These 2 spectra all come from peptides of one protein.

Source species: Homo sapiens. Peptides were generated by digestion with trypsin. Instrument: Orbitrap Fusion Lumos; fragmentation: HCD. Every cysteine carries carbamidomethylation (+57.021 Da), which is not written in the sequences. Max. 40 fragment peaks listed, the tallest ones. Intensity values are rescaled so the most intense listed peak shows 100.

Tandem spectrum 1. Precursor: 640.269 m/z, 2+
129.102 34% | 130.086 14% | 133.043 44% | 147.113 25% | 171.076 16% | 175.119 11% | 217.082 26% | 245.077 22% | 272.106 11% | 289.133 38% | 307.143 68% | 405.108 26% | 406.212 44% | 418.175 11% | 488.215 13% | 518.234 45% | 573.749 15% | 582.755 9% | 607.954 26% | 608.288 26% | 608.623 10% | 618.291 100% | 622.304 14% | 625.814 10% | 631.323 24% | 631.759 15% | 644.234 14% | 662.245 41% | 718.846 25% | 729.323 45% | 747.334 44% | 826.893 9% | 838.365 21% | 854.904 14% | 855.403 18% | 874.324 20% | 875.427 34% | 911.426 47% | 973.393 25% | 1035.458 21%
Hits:
* DECKEPDVCK, 99%
Peak labels:
147.113 → y1
307.143 → y2
406.212 → y3
618.291 → y5
747.334 → y6
875.427 → y7
1035.458 → y8
518.234 → y8++
582.755 → y9++
245.077 → b2
405.108 → b3
662.245 → b5
874.324 → b7
973.393 → b8
129.102 → y1-H2O
130.086 → y1-NH3
289.133 → y2-H2O
729.323 → y6-H2O
573.749 → y9-H2O++
644.234 → b5-H2O
217.082 → a2
631.759 → prec-NH3++
418.175 → int ECK
133.043 → imm(C(cam))

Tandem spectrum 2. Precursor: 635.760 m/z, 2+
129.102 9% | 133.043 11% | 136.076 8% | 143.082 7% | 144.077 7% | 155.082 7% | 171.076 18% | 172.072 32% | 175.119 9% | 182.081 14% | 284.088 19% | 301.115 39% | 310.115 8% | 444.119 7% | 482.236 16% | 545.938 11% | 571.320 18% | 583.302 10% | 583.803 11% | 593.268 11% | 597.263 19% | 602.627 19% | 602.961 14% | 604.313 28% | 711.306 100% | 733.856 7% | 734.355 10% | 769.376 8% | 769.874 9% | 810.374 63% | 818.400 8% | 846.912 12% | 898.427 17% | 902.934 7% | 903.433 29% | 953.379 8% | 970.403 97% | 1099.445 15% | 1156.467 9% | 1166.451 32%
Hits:
* NGECVNDRGSY, 99%
Peak labels:
182.081 → y1
482.236 → y4
597.263 → y5
711.306 → y6
810.374 → y7
970.403 → y8
1099.445 → y9
1156.467 → y10
172.072 → b2
301.115 → b3
953.379 → y8-NH3
284.088 → b3-NH3
444.119 → b4-NH3
144.077 → a2
133.043 → imm(C(cam))
136.076 → imm(Y)

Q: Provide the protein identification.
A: Fibrillin-1 (FBN1, P35555).